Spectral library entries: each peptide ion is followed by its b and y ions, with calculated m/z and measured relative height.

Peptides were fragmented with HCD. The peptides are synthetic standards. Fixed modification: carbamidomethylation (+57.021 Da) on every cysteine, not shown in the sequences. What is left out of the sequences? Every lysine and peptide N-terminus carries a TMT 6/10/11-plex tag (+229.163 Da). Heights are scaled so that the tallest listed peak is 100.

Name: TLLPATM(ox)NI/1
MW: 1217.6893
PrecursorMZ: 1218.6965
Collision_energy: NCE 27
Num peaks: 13
331.218 5 b1
393.180 1 y3
444.302 22 b2
494.228 3 y4
557.386 100 b3
654.439 3 b4
662.318 49 y6
725.476 17 b5
775.402 9 y7
826.524 14 b6
888.486 2 y8
973.559 6 b7
1087.602 6 b8

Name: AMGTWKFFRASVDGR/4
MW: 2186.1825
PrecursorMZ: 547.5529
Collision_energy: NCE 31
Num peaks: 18
175.119 4 y1
232.140 100 y2
301.207 2 b1
347.167 3 y3
446.236 2 y4
489.269 1 b3
528.636 8 b9+++
533.268 4 y5
567.331 13 b6++
581.325 1 b11+++
590.317 2 b4
604.305 5 y6
614.348 2 b12+++
629.668 2 y14+++
640.865 5 b7++
652.690 78 b13+++
671.698 4 b14+++
714.399 1 b8++

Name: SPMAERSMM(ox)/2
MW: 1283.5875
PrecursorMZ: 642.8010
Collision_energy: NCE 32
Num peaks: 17
166.053 41 y1
297.094 10 y2
317.202 100 b1
384.126 3 y3
414.255 4 b2
451.242 36 b6++
484.704 5 y8++
494.758 21 b7++
540.227 10 y4
545.295 26 b3
560.278 67 b8++
616.333 34 b4
669.269 3 y5
740.307 5 y6
745.375 39 b5
871.347 3 y7
968.400 58 y8